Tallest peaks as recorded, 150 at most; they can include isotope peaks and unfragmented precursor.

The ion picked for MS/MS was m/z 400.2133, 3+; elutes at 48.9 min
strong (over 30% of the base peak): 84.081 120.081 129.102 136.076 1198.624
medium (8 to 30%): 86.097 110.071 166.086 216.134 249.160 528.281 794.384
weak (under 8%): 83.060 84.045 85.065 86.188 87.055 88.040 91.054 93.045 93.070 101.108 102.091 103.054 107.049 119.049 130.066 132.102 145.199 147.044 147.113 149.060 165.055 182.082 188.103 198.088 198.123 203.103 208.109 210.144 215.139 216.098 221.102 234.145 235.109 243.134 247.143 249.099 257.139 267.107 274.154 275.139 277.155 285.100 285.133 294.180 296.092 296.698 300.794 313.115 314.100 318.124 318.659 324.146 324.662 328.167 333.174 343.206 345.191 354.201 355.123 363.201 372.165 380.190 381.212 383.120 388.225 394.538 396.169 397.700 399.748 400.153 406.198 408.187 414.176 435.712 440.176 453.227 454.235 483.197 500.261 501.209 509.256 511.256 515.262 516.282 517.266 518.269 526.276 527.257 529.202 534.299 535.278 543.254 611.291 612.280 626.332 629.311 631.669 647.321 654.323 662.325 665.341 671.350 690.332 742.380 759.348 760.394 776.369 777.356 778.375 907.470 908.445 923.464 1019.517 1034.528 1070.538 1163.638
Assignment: KYIEHFSKF
Est. probability: 99%
Modifications: none
Molecular formula: C59H83N13O14
Theoretical neutral mass: 1197.6182 Da
Precursor error: -0.1 ppm
Matched intensity: 75%
Cleavages seen: 8 of 8
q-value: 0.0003
Source protein: [Pyruvate dehydrogenase (acetyl-transferring)] kinase isozyme 2, mitochondrial (PDK2, Q15119)
Fragment assignments: 84.05 -> immonium E-H2O, 84.08 -> immonium K-NH3, 86.10 -> immonium L/I, 101.11 -> a1+, 110.07 -> immonium H, 120.08 -> immonium F, 136.08 -> immonium Y, 166.09 -> y1+, 198.12 -> int SK-H2O, 215.14 -> int IE-CO, 216.13 -> int SK, 235.11 -> int FS, 243.13 -> int IE, 249.10 -> int EH-H2O, 257.14 -> int HF-CO, 267.11 -> int EH, 274.15 -> b2-H2O+, 275.14 -> b2-NH3+, 277.16 -> y2-NH3+, 285.13 -> int HF, 294.18 -> y2+, 324.66 -> y5-NH3++, 333.17 -> y5++, 363.20 -> y3-H2O+, 372.17 -> int HFS, 380.19 -> int IEH, 381.21 -> y3+, 388.23 -> b3-NH3+, 394.54 -> prec-NH3+++, 396.17 -> int EHF-H2O, 397.70 -> y6++, 406.20 -> int YIE, 414.18 -> int EHF, 453.23 -> b7++, 500.26 -> int HFSK, 501.21 -> int EHFS, 511.26 -> y4-NH3+, 516.28 -> b4-H2O+, 517.27 -> b4-NH3+, 518.27 -> b4-NH3+ 13C, 527.26 -> y8-NH3++, 528.28 -> y4+, 534.30 -> b4+, 543.25 -> int YIEH, 647.32 -> y5-H2O+, 654.32 -> b5-NH3+, 665.34 -> y5+, 671.35 -> b5+, 776.37 -> y6-H2O+, 777.36 -> y6-NH3+, 794.38 -> y6+, 907.47 -> y7+, 1070.54 -> y8+, 1198.62 -> prec+

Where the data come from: The sample under study is from Homo sapiens. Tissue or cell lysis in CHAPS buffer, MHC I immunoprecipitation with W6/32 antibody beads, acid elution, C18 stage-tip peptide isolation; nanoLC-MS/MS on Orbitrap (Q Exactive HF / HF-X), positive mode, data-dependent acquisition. Experimental condition: extract: MHC class I immunoprecipitated peptides. No enzymatic digestion preceded the measurement of these peptides.